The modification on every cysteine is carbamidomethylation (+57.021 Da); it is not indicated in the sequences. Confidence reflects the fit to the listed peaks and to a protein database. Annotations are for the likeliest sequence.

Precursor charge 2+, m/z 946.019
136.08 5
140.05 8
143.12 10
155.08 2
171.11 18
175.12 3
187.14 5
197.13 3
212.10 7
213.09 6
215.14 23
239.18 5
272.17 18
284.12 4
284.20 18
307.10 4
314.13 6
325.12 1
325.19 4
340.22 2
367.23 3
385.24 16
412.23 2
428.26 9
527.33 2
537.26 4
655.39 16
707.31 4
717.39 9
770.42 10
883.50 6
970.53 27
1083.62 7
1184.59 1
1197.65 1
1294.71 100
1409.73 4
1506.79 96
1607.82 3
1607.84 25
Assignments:
* 175.12 = y1
* 272.17 = y2
* 428.26 = y4
* 527.33 = y5
* 655.39 = y6
* 770.42 = y7
* 883.50 = y8
* 970.53 = y9
* 1083.62 = y10
* 1197.65 = y11
* 1294.71 = y12
* 1409.73 = y13
* 1506.79 = y14
* 1607.84 = y15
* 171.11 = b2
* 284.20 = b3
* 385.24 = b4
* 367.23 = b4-H2O
* 143.12 = a2
* 187.14 = internal IT-CO
* 197.13 = internal VP
* 212.10 = internal PN
* 213.09 = internal PD
* 215.14 = internal IT
* 314.13 = internal TPD
* 325.19 = internal PNL
* 537.26 = internal PDPNL
Proposed peptides:
#1 AVITPDPNLSIDQVGVPR | 99%
Chemical formula: C83H139N23O27
Bond coverage: 15 of 17
Source protein: DNA-directed RNA polymerase subunit (NEMVEDRAFT_v1g229643, A7S8F9)
Location: 370-387
Species: Nematostella vectensis

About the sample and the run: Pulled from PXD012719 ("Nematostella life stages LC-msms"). Species sampled: Nematostella vectensis. The enzyme used for digestion was trypsin. Mass spectrometer: Q Exactive. Charge deconvolution was applied to those fragments whose charge was readable.